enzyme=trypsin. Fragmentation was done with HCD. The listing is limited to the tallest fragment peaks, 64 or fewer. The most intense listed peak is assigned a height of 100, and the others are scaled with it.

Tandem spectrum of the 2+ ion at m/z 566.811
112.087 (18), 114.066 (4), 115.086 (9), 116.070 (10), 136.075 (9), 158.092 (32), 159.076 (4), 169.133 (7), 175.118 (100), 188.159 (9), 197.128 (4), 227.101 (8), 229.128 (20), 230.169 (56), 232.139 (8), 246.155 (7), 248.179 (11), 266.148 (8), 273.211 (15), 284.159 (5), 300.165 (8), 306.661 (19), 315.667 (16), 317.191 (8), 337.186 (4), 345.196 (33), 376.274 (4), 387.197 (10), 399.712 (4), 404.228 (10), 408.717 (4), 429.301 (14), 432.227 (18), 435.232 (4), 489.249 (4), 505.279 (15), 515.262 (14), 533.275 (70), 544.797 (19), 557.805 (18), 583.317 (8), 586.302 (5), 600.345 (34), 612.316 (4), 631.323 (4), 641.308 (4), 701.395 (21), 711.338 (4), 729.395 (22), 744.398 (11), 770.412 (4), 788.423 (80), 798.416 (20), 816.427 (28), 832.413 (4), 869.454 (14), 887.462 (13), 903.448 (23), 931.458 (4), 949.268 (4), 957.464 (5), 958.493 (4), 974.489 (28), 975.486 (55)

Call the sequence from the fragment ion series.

Precursor m/z = 566.811, charge = 2+, neutral mass = 1131.607 Da.

Here is the y series, read from the C-terminus and starting from water plus a proton (19.018):
y1 175.118: +156.100 = R
y2 246.155: +71.037 = A
y3 317.191: +71.036 = A
y 600.345: +283.154 = a gap (residues unknown)
y 701.395: +101.050 = T
y 788.423: +87.028 = S
Last y ion to MH+: 344.19 = D with the terminal +229.16

b ions, from the N-terminus, starting at a proton (1.007):
b1 345.196: +344.189 = D with the terminal +229.16
b2 432.227: +87.031 = S
b3 533.275: +101.048 = T
b5 729.395: +196.120 = a gap that fits P + V (order open)
b6 816.427: +87.032 = S
b7 887.462: +71.035 = A
b8 958.493: +71.031 = A
Last b ion to MH+ minus water: 156.11 = R

Reading, N- to C-terminus: [+229.1629]-DST[196.120]SAAR (unresolved stretches are given as masses).

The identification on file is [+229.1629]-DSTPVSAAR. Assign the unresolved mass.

PV weighs 196.121, for the gap of 196.120.
The peptide's calculated mass is 1131.609 Da.

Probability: 99%
Fragment ions:
175.118 y1
788.423 y8
533.275 b3
230.169 tag ion
600.345 y6
345.196 b1
158.092 y1-NH3
816.427 b6
729.395 b5
701.395 y7
798.416 b6-H2O
229.128 y2-NH3
432.227 b2
112.087 Imm-R-NH3
557.805 parent-H2O++
505.279 a3
515.262 b3-H2O
869.454 b7-H2O
887.462 b7
387.197 y4-NH3
266.148 internal-PVS-H2O
583.317 y6-NH3
317.191 y3
300.165 y3-NH3
169.133 internal-PV-CO
246.155 y2
284.159 internal-PVS
770.412 y8-H2O
197.128 internal-PV
159.076 internal-SA
958.493 b8
612.316 b4-H2O